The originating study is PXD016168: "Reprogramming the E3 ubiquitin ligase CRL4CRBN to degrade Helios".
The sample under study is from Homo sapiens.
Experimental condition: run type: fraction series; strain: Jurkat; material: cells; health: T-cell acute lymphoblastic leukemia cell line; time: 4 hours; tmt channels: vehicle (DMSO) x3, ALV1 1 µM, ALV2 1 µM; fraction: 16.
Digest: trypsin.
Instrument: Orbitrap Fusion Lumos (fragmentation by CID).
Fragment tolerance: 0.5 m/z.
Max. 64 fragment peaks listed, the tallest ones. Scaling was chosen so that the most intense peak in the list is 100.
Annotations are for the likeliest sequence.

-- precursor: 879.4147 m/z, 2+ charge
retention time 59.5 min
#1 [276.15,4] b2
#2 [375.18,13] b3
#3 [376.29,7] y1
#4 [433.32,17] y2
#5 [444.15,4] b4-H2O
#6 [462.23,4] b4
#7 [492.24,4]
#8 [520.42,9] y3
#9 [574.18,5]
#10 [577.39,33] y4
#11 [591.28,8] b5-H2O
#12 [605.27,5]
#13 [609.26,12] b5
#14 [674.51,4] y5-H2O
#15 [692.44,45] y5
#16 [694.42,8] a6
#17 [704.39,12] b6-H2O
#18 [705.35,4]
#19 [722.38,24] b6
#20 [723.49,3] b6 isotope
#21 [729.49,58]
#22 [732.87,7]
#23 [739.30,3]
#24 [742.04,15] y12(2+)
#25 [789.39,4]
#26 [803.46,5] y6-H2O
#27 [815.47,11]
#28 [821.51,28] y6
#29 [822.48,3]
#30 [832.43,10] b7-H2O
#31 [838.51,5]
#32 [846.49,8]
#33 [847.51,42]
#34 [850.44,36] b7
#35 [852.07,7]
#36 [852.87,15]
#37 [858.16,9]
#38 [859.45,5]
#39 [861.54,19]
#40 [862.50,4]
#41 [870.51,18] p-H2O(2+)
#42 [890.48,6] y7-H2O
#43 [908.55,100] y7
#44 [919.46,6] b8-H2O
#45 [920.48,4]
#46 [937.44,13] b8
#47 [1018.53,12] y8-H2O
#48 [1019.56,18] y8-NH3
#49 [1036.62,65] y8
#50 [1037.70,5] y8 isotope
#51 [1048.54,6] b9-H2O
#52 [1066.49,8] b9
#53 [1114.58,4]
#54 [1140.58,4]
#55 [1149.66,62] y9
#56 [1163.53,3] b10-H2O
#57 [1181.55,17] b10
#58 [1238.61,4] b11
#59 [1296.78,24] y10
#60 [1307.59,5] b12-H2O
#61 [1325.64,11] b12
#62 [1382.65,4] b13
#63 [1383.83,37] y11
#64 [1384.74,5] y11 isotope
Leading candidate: C(+57.02)DVSFLQSEDGSGK(+229.16) (confidence 99%)
PTMs: carbamidomethylation on C1 and a TMT 6/10/11-plex tag on K14
Chemical formula: C70[13C]4H117N18[15N]O28S
Intensity explained: 76%
Protein: Hexokinase-2 (HK2, P52789)
Protein's organism: Homo sapiens
Neutral mass: 1756.815 Da
Order taken from the database: C1-D2